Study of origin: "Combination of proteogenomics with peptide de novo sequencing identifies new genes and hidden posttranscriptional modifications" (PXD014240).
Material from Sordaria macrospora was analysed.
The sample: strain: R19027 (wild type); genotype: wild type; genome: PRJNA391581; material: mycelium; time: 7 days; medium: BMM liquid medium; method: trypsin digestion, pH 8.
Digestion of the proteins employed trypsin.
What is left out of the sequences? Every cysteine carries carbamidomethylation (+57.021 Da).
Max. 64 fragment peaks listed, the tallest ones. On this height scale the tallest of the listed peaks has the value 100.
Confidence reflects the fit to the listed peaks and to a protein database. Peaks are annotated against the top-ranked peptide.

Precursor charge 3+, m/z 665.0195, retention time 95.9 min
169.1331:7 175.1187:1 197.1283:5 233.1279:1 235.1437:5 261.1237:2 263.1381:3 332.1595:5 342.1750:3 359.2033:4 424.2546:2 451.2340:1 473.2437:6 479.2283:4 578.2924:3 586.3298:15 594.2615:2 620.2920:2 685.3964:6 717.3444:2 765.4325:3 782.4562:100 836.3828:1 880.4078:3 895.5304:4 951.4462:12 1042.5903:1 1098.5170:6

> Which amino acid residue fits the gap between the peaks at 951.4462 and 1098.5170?
The match is phenylalanine (F): gap 147.0708, residue mass 147.0684.

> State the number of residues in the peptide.
17 residues long.

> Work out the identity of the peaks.
175.1187 -> y1 | 359.2033 -> y3 | 473.2437 -> y4 | 586.3298 -> y5 | 685.3964 -> y6 | 782.4562 -> y7 | 895.5304 -> y8 | 1042.5903 -> y9 | 263.1381 -> b2 | 620.2920 -> b5 | 717.3444 -> b6 | 880.4078 -> b7 | 951.4462 -> b8 | 1098.5170 -> b9 | 342.1750 -> y3-NH3 | 765.4325 -> y7-NH3 | 235.1437 -> a2 | 169.1331 -> internal PV-CO | 197.1283 -> internal PV | 233.1279 -> internal PY-CO | 261.1237 -> internal PY | 332.1595 -> internal PYA | 424.2546 -> internal PVLN | 479.2283 -> internal PYAF

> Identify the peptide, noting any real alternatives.
1. VYLEDPYAFIPVLNPSR (prob. 99%)

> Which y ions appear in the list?
y1, y3, y4, y5, y6, y7, y8 and y9.